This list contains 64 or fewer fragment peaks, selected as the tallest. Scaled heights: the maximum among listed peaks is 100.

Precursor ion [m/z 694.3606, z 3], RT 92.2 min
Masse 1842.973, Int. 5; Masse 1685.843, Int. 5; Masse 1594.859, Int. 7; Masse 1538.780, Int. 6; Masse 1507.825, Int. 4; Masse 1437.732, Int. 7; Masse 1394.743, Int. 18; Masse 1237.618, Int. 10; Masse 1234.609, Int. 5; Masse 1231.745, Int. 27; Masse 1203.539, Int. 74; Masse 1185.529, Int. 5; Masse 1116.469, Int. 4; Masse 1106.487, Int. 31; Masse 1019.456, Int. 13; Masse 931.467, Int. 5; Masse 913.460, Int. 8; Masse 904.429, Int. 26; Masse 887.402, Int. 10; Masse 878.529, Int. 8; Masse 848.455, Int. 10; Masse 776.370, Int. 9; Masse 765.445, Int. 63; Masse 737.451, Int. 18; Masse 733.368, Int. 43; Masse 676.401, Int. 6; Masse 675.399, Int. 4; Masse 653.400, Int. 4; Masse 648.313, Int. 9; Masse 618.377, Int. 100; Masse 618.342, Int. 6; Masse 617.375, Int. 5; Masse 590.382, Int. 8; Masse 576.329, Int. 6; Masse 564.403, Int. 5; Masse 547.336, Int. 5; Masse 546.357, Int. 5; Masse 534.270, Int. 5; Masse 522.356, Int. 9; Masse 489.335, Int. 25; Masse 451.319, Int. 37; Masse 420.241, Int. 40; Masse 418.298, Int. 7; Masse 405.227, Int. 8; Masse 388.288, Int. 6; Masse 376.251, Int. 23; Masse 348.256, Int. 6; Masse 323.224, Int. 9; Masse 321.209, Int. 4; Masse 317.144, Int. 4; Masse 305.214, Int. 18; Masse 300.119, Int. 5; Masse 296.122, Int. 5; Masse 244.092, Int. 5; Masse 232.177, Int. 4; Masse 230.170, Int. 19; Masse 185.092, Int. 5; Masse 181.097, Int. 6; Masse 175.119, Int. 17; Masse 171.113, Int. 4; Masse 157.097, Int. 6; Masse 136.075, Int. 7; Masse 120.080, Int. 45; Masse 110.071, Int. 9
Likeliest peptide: (tmtpro)-ALEFIPSDQQNEMVR [secure]
Modifications: a TMTpro tag on the N-terminus; Molecular formula: C84[13C]7H146N22[15N]2O29S; Calculated mass: 2080.0584 Da; Error: +0.8 ppm; Matched intensity: 59%; Cleavages seen: 13 of 14; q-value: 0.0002; Neutral mass: 2080.060 Da; Order not fixed by the main ion series: M13-V14
Identified fragments:
120.080 imm(F)
157.097 PS-CO internal
175.119 y1
185.092 PS internal
244.092 DQ internal
300.119 PSD internal
305.214 whole tag
348.256 a1
376.251 b1
405.227 y3
489.335 b2
534.270 y4
590.382 a3
618.377 b3
648.313 y5
737.451 a4
765.445 b4
776.370 y6
878.529 b5
887.402 y7-NH3
904.429 y7
1019.456 y8
1106.487 y9
1185.529 y10-H2O
1203.539 y10

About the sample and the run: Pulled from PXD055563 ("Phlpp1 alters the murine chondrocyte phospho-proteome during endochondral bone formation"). The sample derives from Mus musculus. Sample details: material: chondrocytes; extract: total protein (unenriched); fraction: 12. Proteins were subjected to digestion with trypsin. Instrument: Orbitrap Fusion Lumos.